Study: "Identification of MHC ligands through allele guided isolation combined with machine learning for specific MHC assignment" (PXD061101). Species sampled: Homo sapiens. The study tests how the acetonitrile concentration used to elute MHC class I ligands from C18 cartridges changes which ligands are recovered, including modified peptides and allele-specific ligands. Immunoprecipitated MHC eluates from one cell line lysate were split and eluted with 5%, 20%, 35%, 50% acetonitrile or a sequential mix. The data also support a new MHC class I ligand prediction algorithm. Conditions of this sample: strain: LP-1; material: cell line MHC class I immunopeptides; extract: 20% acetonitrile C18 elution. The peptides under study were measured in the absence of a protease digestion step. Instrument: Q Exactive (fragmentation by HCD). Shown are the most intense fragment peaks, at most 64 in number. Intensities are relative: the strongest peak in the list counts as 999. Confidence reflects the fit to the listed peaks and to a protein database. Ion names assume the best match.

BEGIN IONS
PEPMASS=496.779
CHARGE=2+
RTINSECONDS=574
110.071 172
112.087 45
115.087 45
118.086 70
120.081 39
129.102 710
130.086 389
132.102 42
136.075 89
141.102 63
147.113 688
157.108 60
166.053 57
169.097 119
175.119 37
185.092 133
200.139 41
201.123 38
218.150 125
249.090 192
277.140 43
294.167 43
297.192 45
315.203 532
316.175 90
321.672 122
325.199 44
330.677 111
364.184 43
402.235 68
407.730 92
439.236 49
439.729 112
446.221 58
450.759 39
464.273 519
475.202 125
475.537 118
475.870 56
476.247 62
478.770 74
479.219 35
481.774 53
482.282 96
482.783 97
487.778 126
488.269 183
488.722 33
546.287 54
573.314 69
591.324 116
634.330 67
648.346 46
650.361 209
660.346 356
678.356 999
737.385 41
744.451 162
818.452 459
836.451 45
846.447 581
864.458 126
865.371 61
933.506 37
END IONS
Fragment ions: 147.11: y1 +K | 218.15: y2 +A | 315.20: y3 +P | 402.24: y4 +S | 737.39: y7 +FST | 836.45: y8 +V | 591.32: b5 | 678.36: b6 +S | 846.45: b8 +PA | 129.10: y1-H2O | 130.09: y1-NH3 | 200.14: y2-H2O | 201.12: y2-NH3 | 297.19: y3-H2O | 573.31: b5-H2O | 660.35: b6-H2O | 330.68: b6-H2O 2+ | 650.36: a6 | 818.45: a8 | 487.78: p-H2O 2+ | 488.27: p-NH3 2+ | 141.10: internal PA-CO | 169.10: internal PA | 185.09: internal SP | 112.09: imm. R-NH3 | 120.08: imm. F
Peptide candidates:
#1 RVFSTSPAK (prob. 0.98)
Mods: none
Elemental formula: C44H73N13O13
Calculated monoisotopic mass: 991.5451 Da
Bonds covered: 6 of 8
Order not fixed by the main ion series: F3-T5